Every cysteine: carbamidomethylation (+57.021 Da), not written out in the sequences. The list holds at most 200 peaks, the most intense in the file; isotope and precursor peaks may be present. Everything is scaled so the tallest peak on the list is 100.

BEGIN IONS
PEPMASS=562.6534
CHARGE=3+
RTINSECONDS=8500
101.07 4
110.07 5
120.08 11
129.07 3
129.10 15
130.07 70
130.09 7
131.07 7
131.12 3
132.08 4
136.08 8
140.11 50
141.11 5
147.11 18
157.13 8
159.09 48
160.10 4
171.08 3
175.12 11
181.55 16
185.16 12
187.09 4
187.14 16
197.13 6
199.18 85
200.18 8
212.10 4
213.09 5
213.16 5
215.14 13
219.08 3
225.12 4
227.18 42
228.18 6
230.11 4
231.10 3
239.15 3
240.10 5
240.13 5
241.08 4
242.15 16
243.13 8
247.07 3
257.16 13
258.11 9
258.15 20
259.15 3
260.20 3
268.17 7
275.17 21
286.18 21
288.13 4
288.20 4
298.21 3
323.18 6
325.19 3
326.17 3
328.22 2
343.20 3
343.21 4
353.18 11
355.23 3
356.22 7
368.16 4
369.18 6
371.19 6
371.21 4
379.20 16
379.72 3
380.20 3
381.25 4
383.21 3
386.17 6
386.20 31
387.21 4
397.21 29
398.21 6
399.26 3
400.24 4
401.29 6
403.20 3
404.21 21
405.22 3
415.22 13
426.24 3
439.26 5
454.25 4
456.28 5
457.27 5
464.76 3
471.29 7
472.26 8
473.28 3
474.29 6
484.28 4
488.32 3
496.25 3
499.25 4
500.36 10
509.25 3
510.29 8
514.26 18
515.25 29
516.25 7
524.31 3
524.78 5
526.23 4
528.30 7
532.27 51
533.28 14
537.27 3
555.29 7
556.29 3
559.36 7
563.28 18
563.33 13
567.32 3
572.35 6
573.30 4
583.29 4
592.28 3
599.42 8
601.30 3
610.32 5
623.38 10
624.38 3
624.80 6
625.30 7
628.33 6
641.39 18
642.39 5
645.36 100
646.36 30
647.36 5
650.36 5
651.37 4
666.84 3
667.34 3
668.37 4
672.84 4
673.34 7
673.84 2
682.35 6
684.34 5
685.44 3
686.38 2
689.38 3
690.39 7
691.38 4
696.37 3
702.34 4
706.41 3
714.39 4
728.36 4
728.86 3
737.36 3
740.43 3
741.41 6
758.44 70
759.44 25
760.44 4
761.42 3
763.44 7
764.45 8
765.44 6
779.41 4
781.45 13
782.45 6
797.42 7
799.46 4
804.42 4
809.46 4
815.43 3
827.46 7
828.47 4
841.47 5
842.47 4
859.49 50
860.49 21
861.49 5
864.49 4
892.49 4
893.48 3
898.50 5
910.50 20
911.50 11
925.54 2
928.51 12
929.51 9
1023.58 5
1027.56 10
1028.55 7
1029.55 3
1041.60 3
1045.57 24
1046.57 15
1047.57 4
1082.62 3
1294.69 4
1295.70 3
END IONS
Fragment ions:
147.11  y1
275.17  y2
404.21  y3
532.27  y4
645.36  y5
323.18  y5^2
758.44  y6
379.72  y6^2
859.49  y7
1045.57  y8
227.18  b2
356.22  b3
457.27  b4
641.39  b5
827.46  b6
928.51  b7
464.76  b7^2
1041.60  b8
129.10  y1-H2O
130.09  y1-NH3
257.16  y2-H2O
258.15  y2-NH3
386.20  y3-H2O
514.26  y4-H2O
515.25  y4-NH3
628.33  y5-NH3
740.43  y6-H2O
741.41  y6-NH3
371.21  y6-NH3^2
841.47  y7-H2O
842.47  y7-NH3
1027.56  y8-H2O
439.26  b4-H2O
623.38  b5-H2O
809.46  b6-H2O
910.50  b7-H2O
1023.58  b8-H2O
761.42  b12-H2O^2
199.18  a2
328.22  a3
187.14  internal TL-CO
197.13  internal TL-H2O
213.09  internal ET-H2O
215.14  internal TL
225.12  internal LE-H2O
230.11  internal QE-CO
231.10  internal ET
240.10  internal QE-H2O
242.15  internal LQ
243.13  internal LE
258.11  internal QE
268.17  internal TK[Propionyl]-H2O
286.18  internal TK[Propionyl]
288.13  internal WT
353.18  internal LQE-H2O
355.23  internal LLQ
368.16  internal QEQ-H2O
371.19  internal LQE
386.17  internal QEQ
397.21  internal ETK[Propionyl]-H2O
415.22  internal ETK[Propionyl]
454.25  internal TK[Propionyl]W-H2O
456.28  internal TLLQ
472.26  internal TK[Propionyl]W
484.28  internal LLQE
499.25  internal LQEQ
528.30  internal LETK[Propionyl]
573.30  internal TK[Propionyl]WT
601.30  internal ETK[Propionyl]W
101.07  Q immonium
159.09  W immonium
160.10  W immonium+i
200.18  a2+i
228.18  b2+i
259.15  y2-NH3+i
387.21  y3-H2O+i
398.21  internal ETK[Propionyl]-H2O+i
405.22  y3+i
516.25  y4-NH3+i
533.28  y4+i
624.38  b5-H2O+i
642.39  b5+i
646.36  y5+i
647.36  y5+2i
759.44  y6+i
760.44  y6+2i
828.47  b6+i
860.49  y7+i
861.49  y7+2i
911.50  b7-H2O+i
929.51  b7+i
1028.55  y8-H2O+i
1029.55  y8-H2O+2i
1046.57  y8+i
1047.57  y8+2i
Likeliest peptide: LLETK[Propionyl]WTLLQEQK (prob. 90%)
Chemical formula: C78H128N18O23 | Monoisotopic mass: 1684.9400 Da | Mass error: -0.9 ppm | Matched intensity: 66% | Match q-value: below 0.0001 | Protein match: Keratin, type II cytoskeletal 7 (KRT7, P08729) | Location: 118-130 | Species: Homo sapiens | Measured neutral mass: 1684.938 Da | Order not fixed by the main ion series: none

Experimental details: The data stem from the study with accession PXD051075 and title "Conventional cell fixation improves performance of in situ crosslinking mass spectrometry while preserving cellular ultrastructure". The study's record names Escherichia coli and Homo sapiens. The sample: strain: A549; material: cells; treatment: 4% formaldehyde fixation; dose: 1 mM labeling reagent; time: 30 min labeling; medium: Ham's F-12K with 10% FBS. The proteins had been digested by trypsin. Fragmentation was carried out by HCD, with Orbitrap Eclipse as the instrument.